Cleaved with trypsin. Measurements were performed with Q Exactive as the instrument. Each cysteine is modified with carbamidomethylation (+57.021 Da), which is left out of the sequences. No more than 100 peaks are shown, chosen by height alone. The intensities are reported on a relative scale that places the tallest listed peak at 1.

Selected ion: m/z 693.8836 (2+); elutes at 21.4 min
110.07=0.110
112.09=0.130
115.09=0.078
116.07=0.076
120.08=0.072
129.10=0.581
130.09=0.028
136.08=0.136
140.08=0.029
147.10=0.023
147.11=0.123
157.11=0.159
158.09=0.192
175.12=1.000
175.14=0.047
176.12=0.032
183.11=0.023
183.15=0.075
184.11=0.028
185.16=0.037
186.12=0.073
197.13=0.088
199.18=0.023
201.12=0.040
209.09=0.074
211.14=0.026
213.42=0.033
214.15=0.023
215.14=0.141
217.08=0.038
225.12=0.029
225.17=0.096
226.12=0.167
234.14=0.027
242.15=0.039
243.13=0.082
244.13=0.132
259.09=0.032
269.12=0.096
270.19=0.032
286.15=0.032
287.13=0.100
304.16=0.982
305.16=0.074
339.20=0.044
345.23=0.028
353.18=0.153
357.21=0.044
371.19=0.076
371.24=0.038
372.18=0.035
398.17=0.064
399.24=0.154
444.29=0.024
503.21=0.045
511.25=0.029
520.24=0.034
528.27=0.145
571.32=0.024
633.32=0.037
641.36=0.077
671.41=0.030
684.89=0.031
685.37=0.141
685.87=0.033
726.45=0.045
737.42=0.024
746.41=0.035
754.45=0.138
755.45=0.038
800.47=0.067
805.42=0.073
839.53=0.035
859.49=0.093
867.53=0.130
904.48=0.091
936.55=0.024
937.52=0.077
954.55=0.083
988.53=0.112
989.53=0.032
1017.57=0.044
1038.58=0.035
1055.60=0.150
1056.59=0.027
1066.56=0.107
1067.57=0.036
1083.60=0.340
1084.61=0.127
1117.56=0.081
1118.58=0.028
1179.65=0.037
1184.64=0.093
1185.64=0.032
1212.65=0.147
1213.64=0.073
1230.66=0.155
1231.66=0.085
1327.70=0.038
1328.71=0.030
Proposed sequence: RIEELLLSEER
P(correct): 0.50
Other possibilities: RIEELLISEER 0.50
I/L variants: identical fragment masses.
Peak identities for the first candidate:
175.12 → y(1)
304.16 → y(2)
520.24 → y(4)
633.32 → y(5)
746.41 → y(6)
859.49 → y(7)
988.53 → y(8)
1117.56 → y(9)
1230.66 → y(10)
270.19 → b(2)
399.24 → b(3)
528.27 → b(4)
641.36 → b(5)
754.45 → b(6)
867.53 → b(7)
954.55 → b(8)
1083.60 → b(9)
1212.65 → b(10)
157.11 → y(1)-H2O
158.09 → y(1)-NH3
286.15 → y(2)-H2O
287.13 → y(2)-NH3
503.21 → y(4)-NH3
511.25 → b(4)-NH3
737.42 → b(6)-NH3
936.55 → b(8)-H2O
937.52 → b(8)-NH3
1066.56 → b(9)-NH3
371.24 → a(3)
726.45 → a(6)
839.53 → a(7)
1055.60 → a(9)
684.89 → parent-H2O 2+
685.37 → parent-NH3 2+
183.11 → internal LS-H2O
201.12 → internal LS
215.14 → internal IE-CO
217.08 → internal SE
225.12 → internal IE-H2O
243.13 → internal IE
259.09 → internal EE
372.18 → internal IEE
112.09 → Imm-R-NH3
176.12 → y(1) isotope
305.16 → y(2) isotope
685.87 → parent-NH3 2+ isotope
755.45 → b(6) isotope
989.53 → y(8) isotope
1067.57 → b(9)-NH3 isotope
1084.61 → b(9) isotope
1213.64 → b(10) isotope
1231.66 → y(10) isotope